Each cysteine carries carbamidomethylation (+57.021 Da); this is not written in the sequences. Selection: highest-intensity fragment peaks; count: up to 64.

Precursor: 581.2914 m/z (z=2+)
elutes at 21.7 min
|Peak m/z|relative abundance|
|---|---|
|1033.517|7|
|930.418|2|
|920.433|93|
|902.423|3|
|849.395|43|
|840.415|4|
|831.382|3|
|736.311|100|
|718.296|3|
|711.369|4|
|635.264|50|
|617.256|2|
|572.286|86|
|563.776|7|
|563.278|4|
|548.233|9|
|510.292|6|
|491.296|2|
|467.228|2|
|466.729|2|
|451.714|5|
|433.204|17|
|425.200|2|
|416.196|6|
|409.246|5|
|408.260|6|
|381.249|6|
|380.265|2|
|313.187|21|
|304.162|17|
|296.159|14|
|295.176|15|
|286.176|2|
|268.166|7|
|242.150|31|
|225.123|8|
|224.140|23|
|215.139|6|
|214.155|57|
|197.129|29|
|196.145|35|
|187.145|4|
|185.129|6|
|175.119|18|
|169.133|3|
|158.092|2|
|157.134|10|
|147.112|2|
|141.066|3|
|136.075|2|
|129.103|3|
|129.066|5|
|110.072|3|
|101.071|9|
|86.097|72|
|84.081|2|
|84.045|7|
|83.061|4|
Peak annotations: {"immonium E-H2O": 84.045, "immonium L/I": 86.097, "a1": 101.071, "int(LA-CO)": 157.134, "y1-NH3": 158.092, "y1": 175.119, "int(LA)": 185.129, "int(LT-CO)": 187.145, "int(LT-H2O)": 197.129, "a2": 214.155, "int(LT)": 215.139, "b2-H2O": 224.140, "b2-NH3": 225.123, "b2": 242.150, "int(ALT-H2O)": 268.166, "int(ALT)": 286.176, "b3-H2O": 295.176, "b3-NH3": 296.159, "y2": 304.162, "b3": 313.187, "b4-H2O": 408.260, "b4-NH3": 409.246, "y7-H2O²⁺": 416.196, "y7²⁺": 425.200, "y3": 433.204, "y8-H2O²⁺": 451.714, "b5-NH3": 510.292, "y4": 548.233, "prec-H2O²⁺": 572.286, "y5-H2O": 617.256, "y5": 635.264, "b7-H2O": 711.369, "y6-H2O": 718.296, "y6": 736.311, "y7-H2O": 831.382, "b8-H2O": 840.415, "y7": 849.395, "y8-H2O": 902.423, "y8": 920.433, "y9": 1033.517}
Proposed peptide: QLALTSDEER (99%)
Modifications: none
Formula: C47H80N14O20
Theoretical neutral mass: 1160.5673 Da
Precursor mass error: +0.8 ppm
Matched intensity: 90%
Bond coverage: 9 of 9
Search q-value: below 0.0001
From protein: Aspartate--ammonia ligase (asnA, Q7NA83)
Position in protein: 264-273
Observed mass: 1160.568 Da

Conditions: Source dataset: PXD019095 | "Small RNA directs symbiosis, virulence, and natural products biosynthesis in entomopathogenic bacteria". Sampled organism(s): Photorhabdus laumondii. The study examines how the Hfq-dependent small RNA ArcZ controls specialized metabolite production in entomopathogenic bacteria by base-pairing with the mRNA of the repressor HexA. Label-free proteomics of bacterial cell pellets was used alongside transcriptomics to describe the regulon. Cleaved with trypsin. The mass spectrometer used for acquisition was Q Exactive.